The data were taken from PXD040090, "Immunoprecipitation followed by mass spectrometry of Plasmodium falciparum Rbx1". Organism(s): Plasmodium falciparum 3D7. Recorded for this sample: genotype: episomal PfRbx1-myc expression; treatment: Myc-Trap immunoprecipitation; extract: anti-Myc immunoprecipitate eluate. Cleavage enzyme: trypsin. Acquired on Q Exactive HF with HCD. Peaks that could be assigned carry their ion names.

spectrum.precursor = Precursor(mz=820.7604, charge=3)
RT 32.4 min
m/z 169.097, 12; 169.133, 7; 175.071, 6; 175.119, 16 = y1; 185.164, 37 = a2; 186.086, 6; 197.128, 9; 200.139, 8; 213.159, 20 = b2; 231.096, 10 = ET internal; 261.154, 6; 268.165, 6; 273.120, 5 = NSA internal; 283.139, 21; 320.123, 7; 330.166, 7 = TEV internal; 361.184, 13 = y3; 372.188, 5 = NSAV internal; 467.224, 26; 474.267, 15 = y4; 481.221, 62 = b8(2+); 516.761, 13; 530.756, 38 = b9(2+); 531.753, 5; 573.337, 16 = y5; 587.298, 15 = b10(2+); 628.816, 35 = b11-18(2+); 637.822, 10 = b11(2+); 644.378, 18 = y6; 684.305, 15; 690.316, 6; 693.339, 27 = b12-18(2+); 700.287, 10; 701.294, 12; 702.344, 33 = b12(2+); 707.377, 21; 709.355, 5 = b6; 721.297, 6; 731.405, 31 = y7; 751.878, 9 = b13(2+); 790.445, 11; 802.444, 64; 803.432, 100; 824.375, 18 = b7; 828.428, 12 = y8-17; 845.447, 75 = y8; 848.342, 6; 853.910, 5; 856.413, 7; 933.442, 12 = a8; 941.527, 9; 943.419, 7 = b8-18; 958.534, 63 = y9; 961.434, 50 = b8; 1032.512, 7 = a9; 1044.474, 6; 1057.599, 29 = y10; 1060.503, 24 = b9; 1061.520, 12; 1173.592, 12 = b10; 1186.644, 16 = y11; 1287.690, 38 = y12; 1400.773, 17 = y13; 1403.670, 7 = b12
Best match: VLETHEDHVITEVLNSAVIGER
Confidence: almost certain
Mods: none
Chemical formula: C106H174N30O37
Theoretical neutral mass: 2459.2656 Da
Mass error: -2.5 ppm
Share of listed intensity explained: 66%
Bonds covered: 16 of 21
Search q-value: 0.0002
Taxon: Plasmodium falciparum